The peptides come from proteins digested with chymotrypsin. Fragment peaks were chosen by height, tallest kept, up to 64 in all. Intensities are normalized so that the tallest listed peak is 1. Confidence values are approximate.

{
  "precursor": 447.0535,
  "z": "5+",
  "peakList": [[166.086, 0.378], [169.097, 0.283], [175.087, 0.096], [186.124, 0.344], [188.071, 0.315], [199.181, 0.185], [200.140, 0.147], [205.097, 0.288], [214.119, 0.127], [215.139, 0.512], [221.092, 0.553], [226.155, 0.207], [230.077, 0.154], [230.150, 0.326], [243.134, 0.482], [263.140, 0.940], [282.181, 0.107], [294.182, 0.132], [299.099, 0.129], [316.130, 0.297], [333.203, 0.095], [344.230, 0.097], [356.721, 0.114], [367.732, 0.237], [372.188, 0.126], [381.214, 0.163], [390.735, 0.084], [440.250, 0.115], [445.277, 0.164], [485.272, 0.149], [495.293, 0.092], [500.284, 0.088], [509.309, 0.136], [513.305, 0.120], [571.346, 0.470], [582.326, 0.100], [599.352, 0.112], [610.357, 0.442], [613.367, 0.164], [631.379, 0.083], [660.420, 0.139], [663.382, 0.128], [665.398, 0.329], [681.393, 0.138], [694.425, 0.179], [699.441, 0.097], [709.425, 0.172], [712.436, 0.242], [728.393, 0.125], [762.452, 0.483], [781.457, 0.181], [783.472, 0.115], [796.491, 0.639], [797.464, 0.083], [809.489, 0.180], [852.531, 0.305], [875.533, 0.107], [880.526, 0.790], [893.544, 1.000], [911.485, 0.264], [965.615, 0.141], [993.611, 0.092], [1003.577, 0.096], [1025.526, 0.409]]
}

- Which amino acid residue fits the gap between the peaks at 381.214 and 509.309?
  A difference of 128.095 is observed; it matches lysine (K), residue mass 128.095.

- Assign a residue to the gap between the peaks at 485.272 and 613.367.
  Gap: 128.095 | Match: lysine (K) | Residue mass: 128.095

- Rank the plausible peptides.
  1) AKGDLKVPAINVNDSVTKSKF (near certain, 99%)

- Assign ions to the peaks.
  166.09 y1; 200.14 b2; 282.18 PAI internal; 294.18 y2; 344.23 KSK internal; 356.72 b7^2; 372.19 b4; 381.21 y3; 445.28 TKSK internal; 485.27 b5; 495.29 PAINV internal; 509.31 y4; 610.36 y5; 613.37 b6; 694.43 b7-H2O; 709.43 y6; 712.44 b7; 809.49 b8; 852.53 a9; 880.53 b9; 911.49 y8; 965.62 a10; 993.61 b10; 1025.53 y9